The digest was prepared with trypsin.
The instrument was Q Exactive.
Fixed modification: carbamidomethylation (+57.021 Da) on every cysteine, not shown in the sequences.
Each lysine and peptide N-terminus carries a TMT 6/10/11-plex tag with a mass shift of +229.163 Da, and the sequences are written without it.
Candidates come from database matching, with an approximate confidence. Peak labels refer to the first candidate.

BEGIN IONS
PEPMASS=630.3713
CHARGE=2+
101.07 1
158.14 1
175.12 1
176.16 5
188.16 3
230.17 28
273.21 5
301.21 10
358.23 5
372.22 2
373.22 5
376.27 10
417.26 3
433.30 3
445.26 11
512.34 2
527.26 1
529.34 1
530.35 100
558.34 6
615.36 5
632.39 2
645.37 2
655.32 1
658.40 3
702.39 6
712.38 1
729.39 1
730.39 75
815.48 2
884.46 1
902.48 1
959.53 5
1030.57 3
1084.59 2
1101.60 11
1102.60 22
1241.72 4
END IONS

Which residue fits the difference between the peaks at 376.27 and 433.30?
A residue mass of 57.02, that of glycine (G), matches the observed gap of 57.03.

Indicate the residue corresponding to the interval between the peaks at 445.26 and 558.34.
Delta = 113.08; match: leucine or isoleucine (L/I) (residue mass 113.08).

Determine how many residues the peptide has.
9 residues in total.

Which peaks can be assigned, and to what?
376.27 -> y1 +K, 433.30 -> y2 +G, 530.35 -> y3 +P, 645.37 -> y4 +D, 702.39 -> y5 +G, 815.48 -> y6 +I, 959.53 -> y8 +GS, 301.21 -> b1 +A, 358.23 -> b2 +G, 445.26 -> b3 +S, 558.34 -> b4 +I, 615.36 -> b5 +G, 730.39 -> b6 +D, 884.46 -> b8 +PG, 512.34 -> y3-H2O, 712.38 -> b6-H2O, 273.21 -> a1, 417.26 -> a3, 230.17 -> tag ion

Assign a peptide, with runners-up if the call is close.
{"AGSIGDPGK": 0.99}